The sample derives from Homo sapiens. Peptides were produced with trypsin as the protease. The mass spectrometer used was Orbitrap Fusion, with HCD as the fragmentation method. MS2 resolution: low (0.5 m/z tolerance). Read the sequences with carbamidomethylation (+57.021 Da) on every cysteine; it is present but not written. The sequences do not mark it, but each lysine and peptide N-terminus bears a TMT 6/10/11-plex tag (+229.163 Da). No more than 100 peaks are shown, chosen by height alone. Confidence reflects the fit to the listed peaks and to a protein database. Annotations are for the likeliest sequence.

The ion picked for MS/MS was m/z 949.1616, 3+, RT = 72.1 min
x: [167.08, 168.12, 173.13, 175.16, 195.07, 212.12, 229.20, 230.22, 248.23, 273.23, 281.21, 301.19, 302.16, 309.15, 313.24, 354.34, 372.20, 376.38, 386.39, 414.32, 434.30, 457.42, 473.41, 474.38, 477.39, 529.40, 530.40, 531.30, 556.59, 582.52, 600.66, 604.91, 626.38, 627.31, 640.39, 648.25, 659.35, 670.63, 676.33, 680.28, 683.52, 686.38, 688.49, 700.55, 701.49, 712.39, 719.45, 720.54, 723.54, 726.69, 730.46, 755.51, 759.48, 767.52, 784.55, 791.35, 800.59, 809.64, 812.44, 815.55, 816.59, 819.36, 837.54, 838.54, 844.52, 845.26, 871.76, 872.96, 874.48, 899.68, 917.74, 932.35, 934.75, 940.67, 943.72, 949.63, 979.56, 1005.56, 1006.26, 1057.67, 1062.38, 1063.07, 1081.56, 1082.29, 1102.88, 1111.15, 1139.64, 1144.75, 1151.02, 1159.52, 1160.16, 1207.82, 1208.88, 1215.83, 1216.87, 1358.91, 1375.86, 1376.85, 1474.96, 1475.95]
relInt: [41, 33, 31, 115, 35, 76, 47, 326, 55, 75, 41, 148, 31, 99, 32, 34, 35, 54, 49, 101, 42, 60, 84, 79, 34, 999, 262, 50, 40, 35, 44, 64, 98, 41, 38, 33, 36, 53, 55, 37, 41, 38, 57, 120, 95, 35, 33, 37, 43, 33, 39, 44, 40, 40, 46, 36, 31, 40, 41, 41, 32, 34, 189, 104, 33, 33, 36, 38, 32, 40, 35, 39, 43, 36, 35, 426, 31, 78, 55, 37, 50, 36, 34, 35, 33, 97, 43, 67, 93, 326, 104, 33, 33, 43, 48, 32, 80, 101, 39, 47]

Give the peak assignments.
175.16 y1, 700.55 y6, 1057.67 y7, 1144.75 y8, 1215.83 y9, 1375.86 y10, 688.49 y10++, 1474.96 y11, 899.68 y13++, 1159.52 y18++, 301.19 b1, 414.32 b2, 529.40 b3, 626.38 b4, 723.54 b5, 837.54 b6, 686.38 b10++, 273.23 a1, 386.39 a2, 530.40 b3 M+1, 627.31 b4 M+1, 838.54 b6 M+1

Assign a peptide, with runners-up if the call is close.
ALDPPNPNCYVCASKPEVTVR
Assignment confidence: secure, 99%

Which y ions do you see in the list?
y1, y6, y7, y8, y9, y10, y11, y13 and y18.